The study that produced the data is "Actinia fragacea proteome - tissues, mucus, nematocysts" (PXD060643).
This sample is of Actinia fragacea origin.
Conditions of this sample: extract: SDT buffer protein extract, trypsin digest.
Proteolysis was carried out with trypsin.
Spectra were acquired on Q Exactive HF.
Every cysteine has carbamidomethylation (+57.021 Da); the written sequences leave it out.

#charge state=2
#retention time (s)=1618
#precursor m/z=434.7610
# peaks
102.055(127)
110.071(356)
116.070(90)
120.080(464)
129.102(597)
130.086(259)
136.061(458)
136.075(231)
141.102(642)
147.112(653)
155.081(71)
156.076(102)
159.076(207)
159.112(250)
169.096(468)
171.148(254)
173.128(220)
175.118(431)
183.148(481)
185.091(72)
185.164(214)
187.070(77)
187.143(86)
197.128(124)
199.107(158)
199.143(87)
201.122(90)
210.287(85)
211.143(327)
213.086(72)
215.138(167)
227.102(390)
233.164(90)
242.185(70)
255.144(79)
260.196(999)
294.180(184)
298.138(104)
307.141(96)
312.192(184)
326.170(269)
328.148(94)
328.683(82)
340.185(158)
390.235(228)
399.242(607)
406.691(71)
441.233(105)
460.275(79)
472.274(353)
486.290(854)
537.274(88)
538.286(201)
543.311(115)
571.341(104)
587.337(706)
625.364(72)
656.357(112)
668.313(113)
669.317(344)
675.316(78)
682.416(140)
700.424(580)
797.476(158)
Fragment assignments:
147.112,y1
260.196,y2
486.290,y4
587.337,y5
700.424,y6
797.476,y7
399.242,y7(2+)
169.096,b2
129.102,y1-18
130.086,y1-17
242.185,y2-18
682.416,y6-18
390.235,y7-18(2+)
141.102,a2
294.180,int PLT-18
312.192,int PLT
328.148,int TPE
340.185,int PEL
441.233,int LTPE
538.286,int PLTPE
102.055,E immonium
Putative peptide: APLTPELK
Confidence in the match: 0.99
Modifications: none | Calculated mass: 867.5066 Da | Precursor error: +1.0 ppm | Observed mass: 867.507 Da | Cleavage: one end was not made by the enzyme | Residues whose order the peaks leave open: P5-E6